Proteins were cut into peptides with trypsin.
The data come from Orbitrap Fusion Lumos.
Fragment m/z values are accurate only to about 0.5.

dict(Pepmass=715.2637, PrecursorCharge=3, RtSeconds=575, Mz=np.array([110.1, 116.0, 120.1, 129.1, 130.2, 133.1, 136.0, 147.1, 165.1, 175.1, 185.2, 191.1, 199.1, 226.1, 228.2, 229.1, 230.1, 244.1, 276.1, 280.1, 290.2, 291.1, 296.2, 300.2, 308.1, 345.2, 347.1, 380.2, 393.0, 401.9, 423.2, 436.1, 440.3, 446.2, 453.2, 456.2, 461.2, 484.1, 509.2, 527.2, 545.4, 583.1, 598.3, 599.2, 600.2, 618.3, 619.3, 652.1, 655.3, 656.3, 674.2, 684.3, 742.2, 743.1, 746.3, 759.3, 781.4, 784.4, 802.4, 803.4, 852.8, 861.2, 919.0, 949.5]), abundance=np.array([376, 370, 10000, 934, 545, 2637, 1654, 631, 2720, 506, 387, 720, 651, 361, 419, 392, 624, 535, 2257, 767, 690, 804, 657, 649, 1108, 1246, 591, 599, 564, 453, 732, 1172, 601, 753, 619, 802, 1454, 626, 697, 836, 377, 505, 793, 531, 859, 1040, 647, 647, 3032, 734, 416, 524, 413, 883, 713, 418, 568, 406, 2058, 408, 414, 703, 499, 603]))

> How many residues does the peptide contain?
Length: 16 residues.

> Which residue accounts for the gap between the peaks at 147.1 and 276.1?
They sit 129.0 apart, and that matches glutamate (E) (residue mass 129.0).

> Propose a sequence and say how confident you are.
{"FC[+57.0215]DC[+57.0215]C[+57.0215]YC[+57.0215]EFFGHNAEK": "99%"}

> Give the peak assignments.
immonium F: 120.1
y6: 655.3
y2: 276.1
y7: 802.4
immonium Y: 136.0
y4: 461.2
b2: 308.1
y1-18: 129.1
b5: 743.1
y5: 598.3
a2: 280.1
y6 iso1: 656.3
b3: 423.2
y1: 147.1
y8: 949.5
y3: 347.1
y12^2+: 781.4
b4: 583.1
y7 iso1: 803.4
y7-18: 784.4
immonium H: 110.1

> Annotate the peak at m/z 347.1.
m/z 347.1 is labelled y3, which refers to the last 3 residues (AEK), charge 1+.

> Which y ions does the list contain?
y1, y2, y3, y4, y5, y6, y7, y8 and y12.

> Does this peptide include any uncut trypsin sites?
No.